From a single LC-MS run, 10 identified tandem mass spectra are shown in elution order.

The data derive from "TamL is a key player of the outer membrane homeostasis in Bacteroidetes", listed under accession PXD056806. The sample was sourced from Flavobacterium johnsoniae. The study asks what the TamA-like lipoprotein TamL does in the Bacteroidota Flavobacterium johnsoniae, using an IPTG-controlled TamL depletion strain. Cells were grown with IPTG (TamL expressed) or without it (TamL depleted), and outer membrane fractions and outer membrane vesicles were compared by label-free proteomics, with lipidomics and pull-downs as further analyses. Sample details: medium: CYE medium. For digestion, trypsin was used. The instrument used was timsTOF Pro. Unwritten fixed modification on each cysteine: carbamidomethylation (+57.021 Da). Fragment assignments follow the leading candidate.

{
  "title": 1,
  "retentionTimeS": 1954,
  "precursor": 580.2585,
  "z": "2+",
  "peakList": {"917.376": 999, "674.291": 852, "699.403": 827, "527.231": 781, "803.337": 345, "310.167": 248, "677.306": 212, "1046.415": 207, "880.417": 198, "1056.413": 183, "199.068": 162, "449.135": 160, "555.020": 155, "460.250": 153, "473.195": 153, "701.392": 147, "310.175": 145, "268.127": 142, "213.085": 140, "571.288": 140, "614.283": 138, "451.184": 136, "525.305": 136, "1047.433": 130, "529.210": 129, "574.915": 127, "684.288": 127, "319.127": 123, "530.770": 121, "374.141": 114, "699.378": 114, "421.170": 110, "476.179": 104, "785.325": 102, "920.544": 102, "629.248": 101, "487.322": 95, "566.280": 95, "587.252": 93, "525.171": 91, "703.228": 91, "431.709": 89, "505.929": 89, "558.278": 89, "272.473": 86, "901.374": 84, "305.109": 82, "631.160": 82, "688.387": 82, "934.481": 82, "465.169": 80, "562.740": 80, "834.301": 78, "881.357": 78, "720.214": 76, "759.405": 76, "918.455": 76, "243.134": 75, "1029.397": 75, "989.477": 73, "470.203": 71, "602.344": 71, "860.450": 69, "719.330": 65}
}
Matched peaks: y7 at 917.38; y5 at 674.29; y4 at 527.23; y6 at 803.34; y8 at 1046.42; y2 at 310.18; y6-18 at 785.33; b2 at 243.13; y8-17 at 1029.40; y3 at 470.20
Peptide: LENEFGCYK [99%]
Precursor error: +0.8 ppm | Protein: T9SS type B sorting domain-containing protein (Fjoh_4934, A5FA40) | Residues: 432-440 | Residues the ladder does not order: Y8-K9

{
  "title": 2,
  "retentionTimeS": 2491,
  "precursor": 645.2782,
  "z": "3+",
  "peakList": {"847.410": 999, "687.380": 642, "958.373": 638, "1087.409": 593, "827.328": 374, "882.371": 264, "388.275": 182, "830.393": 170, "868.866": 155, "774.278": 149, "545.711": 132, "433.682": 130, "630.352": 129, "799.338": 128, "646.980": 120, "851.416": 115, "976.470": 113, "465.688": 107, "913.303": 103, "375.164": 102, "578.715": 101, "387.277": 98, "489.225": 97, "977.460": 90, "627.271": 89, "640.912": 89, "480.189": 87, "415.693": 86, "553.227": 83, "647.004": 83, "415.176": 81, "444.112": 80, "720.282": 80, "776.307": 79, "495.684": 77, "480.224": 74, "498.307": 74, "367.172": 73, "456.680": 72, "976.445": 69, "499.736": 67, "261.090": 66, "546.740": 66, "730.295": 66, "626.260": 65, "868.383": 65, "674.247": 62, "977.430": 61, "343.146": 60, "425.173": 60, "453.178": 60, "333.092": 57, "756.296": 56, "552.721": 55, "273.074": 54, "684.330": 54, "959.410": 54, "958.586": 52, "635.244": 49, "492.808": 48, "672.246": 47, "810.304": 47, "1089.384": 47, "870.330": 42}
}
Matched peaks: y7 at 847.41; y6 at 687.38; b8 at 958.37; b9 at 1087.41; b7 at 827.33; y7-17 at 830.39; b13^2+ at 774.28; y5 at 630.35; a7 at 799.34; internal PNY at 375.16; y3 at 387.28; y10-17^2+ at 627.27; y7-17^2+ at 415.69; y8-17^2+ at 480.22; y4-17 at 498.31; y8 at 976.45; internal ME at 261.09; b4 at 453.18; y8-17 at 959.41; internal PNYME at 635.24; b7-17 at 810.30
Peptide: AEDHPNYMECGDQVLR [90%]
Precursor error: +1.7 ppm | Residues the ladder does not order: A1-H4, P5-Y7, D12-Q13, V14-R16

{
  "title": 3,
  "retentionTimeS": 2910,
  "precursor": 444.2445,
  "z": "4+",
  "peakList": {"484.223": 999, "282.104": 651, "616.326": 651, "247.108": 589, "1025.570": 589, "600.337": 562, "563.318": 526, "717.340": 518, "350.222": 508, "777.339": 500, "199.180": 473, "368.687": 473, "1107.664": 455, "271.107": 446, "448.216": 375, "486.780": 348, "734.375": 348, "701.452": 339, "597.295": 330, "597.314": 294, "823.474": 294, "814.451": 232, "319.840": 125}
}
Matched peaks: y4 at 484.22; y11^2+ at 616.33; b6 at 600.34; y6-17 at 717.34; internal VIH at 350.22; a2 at 199.18; y6 at 734.38; y5 at 597.31
Peptide: IIQSTGVEVIHLGHDR [90%]
Precursor error: -2.5 ppm | Protein: Fused isobutyryl-CoA mutase (icmF, A0A1J7CIH4) | Residues: 35-50 | Residues the ladder does not order: I1-T5, V7-I10, G13-R16

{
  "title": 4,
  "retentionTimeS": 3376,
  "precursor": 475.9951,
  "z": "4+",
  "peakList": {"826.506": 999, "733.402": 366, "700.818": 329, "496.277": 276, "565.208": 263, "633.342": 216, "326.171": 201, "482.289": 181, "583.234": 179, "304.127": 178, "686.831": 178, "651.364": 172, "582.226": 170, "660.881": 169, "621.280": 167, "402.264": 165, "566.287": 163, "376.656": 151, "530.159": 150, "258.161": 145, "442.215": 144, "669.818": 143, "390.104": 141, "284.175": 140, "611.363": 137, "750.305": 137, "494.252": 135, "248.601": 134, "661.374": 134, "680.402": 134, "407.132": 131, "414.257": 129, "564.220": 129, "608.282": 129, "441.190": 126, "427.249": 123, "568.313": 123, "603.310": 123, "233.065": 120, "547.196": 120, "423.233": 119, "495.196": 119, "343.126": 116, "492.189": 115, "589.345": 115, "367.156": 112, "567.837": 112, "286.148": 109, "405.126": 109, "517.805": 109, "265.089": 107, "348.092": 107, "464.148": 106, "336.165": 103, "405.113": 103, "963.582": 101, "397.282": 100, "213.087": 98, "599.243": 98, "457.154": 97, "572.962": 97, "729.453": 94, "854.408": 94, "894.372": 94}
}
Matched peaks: y8 at 826.51; b13^2+ at 700.82; internal PDLVA at 496.28; b6-17 at 565.21; internal PDL at 326.17; y9^2+ at 482.29; y12-18^2+ at 651.36; b6 at 582.23; y4 at 402.26; b7-18 at 750.31; internal WVAH at 494.25; b4-17 at 407.13; b6-18 at 564.22; y10^2+ at 517.81; b5-17 at 464.15; internal LVAI at 397.28; y7 at 729.45
Peptide: NGHDGTWVAHPDLVAIAK [90%]
Precursor error: -4.1 ppm | Protein: Malate synthase (Fjoh_1738, A5FJ45) | Residues: 369-386 | Residues the ladder does not order: N1-T6, W7-V8, D12-L13, A15-K18

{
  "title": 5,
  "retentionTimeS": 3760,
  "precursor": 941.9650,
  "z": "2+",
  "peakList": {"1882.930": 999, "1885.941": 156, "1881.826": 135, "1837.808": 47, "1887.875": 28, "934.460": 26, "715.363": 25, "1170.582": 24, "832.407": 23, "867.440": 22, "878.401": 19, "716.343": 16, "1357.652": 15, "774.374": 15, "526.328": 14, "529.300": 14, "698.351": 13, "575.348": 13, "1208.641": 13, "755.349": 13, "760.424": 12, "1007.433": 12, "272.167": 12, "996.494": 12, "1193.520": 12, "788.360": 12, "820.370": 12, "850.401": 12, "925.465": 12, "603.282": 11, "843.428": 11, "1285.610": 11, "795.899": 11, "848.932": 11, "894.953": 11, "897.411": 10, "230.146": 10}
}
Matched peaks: prec at 1882.93; y7 at 867.44; b7 at 774.37; y5 at 575.35; y10 at 1208.64; y8 at 996.49; b2 at 230.15
Peptide: TKNSDEVIEEYDSIIK [90%]
Precursor error: -2.8 ppm | Protein: WGR domain protein (Fjoh_4733, A5FAP3) | Residues: 82-97 | Residues the ladder does not order: T1-K2, N3-E6, E10-Y11, D12-K16

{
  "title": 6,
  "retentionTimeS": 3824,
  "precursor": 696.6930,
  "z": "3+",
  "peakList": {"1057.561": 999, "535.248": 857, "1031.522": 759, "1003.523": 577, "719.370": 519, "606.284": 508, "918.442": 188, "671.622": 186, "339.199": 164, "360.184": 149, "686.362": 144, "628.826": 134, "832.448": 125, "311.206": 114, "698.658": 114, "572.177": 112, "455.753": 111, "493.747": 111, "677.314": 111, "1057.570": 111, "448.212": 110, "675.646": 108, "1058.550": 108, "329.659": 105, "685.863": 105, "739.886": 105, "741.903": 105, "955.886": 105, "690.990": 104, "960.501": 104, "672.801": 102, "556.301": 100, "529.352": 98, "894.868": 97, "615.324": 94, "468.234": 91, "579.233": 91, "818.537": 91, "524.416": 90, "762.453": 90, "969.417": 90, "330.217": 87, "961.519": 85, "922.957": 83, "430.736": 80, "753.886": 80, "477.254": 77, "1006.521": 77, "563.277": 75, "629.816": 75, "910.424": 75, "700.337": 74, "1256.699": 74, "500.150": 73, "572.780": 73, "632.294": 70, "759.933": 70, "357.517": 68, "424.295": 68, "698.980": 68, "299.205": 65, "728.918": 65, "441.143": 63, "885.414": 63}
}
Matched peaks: y11 at 1057.56; y5 at 535.25; b11 at 1031.52; a11 at 1003.52; y7 at 719.37; y6 at 606.28; b10 at 918.44; y7^2+ at 360.18; b14^2+ at 628.83; y8 at 832.45; y4 at 448.21; b16^2+ at 741.90; y10 at 960.50
Peptide: GKVVDSSGMGIPGAIIASSDAR [90%]
Precursor error: -5.2 ppm | Residues the ladder does not order: G1-G10, G13-A14, S19-R22

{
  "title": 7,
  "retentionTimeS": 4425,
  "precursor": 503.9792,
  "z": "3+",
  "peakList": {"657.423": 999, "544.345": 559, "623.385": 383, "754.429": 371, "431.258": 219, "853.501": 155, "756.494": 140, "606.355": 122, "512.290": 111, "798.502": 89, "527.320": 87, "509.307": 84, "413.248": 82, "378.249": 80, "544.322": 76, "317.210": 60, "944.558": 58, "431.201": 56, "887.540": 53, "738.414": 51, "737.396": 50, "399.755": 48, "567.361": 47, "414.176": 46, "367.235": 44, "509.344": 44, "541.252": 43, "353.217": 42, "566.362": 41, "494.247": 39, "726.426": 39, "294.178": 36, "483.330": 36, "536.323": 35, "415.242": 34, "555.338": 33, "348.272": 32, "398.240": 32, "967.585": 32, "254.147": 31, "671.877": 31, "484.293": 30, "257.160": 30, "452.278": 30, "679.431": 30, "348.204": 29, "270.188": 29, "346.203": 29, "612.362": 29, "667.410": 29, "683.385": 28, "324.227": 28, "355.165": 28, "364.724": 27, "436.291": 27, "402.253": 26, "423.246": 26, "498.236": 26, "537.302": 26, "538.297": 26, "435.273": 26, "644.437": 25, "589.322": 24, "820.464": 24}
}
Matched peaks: y6 at 657.42; y5 at 544.35; b6 at 623.39; b7 at 754.43; y4 at 431.26; b8 at 853.50; y7 at 756.49; b6-17 at 606.36; internal PILGM at 512.29; y5-17 at 527.32; y4-18 at 413.25; y9 at 944.56; y8 at 887.54; b7-17 at 737.40; b5 at 566.36; a7 at 726.43; internal IING at 398.24; internal PIL at 324.23; b4-18 at 435.27
Peptide: NKPILGMVIINGLK [90%]
Precursor error: +3.0 ppm | Residues the ladder does not order: N1-L5, N11-K14

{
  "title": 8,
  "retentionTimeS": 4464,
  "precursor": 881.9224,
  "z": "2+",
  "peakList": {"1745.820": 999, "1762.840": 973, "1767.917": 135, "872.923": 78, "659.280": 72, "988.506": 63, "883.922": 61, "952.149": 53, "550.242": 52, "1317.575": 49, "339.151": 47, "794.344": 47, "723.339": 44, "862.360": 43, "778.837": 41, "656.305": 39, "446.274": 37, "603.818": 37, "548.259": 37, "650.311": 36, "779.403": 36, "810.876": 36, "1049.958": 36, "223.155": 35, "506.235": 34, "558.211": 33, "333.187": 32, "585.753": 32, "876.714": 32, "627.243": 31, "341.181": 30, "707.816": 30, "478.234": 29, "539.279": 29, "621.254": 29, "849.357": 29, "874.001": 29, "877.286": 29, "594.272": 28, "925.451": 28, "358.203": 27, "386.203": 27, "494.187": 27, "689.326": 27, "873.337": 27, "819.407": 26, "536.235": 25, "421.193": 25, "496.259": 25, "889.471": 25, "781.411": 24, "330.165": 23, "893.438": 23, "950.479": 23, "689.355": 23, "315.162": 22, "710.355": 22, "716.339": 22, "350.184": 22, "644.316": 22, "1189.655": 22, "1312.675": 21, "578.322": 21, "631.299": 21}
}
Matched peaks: prec at 1762.84; prec-18^2+ at 872.92; b12^2+ at 659.28; b12 at 1317.58; b7 at 723.34; y3 at 446.27; y6 at 779.40; b5-17 at 506.24; y2 at 333.19; b4 at 386.20; y11^2+ at 689.33; y7 at 893.44
Peptide: QGSLHEAFNMAMLWK [90%]
Precursor error: -1.6 ppm | Protein: Pyruvate dehydrogenase E1 component subunit alpha (pdhA, A0A1M5GET3) | Residues: 152-166 | Residues the ladder does not order: Q1-L4, H5-A7, M10-M12, W14-K15

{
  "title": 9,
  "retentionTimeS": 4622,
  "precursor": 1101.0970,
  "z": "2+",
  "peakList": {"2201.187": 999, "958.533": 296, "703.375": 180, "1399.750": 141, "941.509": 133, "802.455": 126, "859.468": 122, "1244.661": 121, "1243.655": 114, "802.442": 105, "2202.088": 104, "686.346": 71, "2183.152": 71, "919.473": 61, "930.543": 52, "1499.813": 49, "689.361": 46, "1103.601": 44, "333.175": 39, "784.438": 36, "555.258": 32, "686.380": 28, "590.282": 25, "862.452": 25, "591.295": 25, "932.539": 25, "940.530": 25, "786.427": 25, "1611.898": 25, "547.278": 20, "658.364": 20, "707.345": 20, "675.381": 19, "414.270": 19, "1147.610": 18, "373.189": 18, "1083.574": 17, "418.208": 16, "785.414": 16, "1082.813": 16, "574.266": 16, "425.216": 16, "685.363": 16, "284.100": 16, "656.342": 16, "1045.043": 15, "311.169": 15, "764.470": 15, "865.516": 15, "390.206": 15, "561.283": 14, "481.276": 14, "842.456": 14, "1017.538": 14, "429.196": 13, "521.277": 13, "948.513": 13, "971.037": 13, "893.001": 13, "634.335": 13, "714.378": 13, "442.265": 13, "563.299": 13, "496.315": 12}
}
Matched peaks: prec at 2201.19; b10 at 958.53; b7 at 703.38; y14 at 1399.75; b10-17 at 941.51; b9 at 859.47; y12 M+1 at 1244.66; y12 at 1243.66; b8 at 802.44; b7-17 at 686.35; y9 at 919.47; a10 at 930.54; y3 at 333.18; b8-18 at 784.44; y8 at 862.45; b10-18 at 940.53; y16 at 1611.90; a7 at 675.38; b4 at 418.21; b8-17 at 785.41; b7-18 at 685.36; internal VPN at 311.17; internal PNIGV at 481.28; y6 at 634.34
Peptide: FNGVTALVGVPNIGVETSIGEK [90%]
Precursor error: +2.5 ppm | Protein: DUF3575 domain-containing protein (SAMN05444388_104139, A0A1M5ME02) | Residues: 24-45 | Residues the ladder does not order: F1-V4, T5-A6, P11-I13, V15-E16, T17-I19, G20-K22

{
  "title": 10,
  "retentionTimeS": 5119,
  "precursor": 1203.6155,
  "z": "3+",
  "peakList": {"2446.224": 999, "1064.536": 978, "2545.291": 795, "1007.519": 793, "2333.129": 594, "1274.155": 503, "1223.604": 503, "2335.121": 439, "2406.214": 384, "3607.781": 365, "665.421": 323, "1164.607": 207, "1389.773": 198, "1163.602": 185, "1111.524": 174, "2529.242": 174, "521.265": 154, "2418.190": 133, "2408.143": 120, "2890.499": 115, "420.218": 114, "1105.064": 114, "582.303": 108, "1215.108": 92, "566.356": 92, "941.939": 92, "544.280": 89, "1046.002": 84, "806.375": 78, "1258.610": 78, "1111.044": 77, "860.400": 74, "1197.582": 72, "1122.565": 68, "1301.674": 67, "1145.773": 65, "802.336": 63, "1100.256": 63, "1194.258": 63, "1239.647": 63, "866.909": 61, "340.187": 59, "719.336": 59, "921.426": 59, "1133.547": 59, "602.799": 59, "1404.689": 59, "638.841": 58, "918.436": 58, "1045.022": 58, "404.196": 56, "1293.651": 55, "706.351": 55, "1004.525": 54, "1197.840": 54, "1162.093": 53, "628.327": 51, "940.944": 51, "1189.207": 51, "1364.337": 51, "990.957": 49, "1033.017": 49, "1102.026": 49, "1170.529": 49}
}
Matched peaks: b23 at 2446.22; y10 at 1064.54; b24 at 2545.29; y9 at 1007.52; b22 at 2333.13; y22 at 2406.21; internal PIELIV at 665.42; y11 M+1 at 1164.61; y13 at 1389.77; y11 at 1163.60; y5 at 521.27; y27 at 2890.50; y4 at 420.22; y11^2+ at 582.30; internal PIELI at 566.36; b8 at 806.38; internal PIE at 340.19; b7 at 719.34; y12^2+ at 638.84
Peptide: TGSISCISNGLIAQEADYPIELIVGPEFLTGSTR [90%]
Precursor error: +4.6 ppm | Protein: N-acetylmuramic acid 6-phosphate etherase (murQ, A0A1M5J499) | Residues: 160-193 | Residues the ladder does not order: T1-I7, N9-I12, A13-E21, P26-L29, G31-R34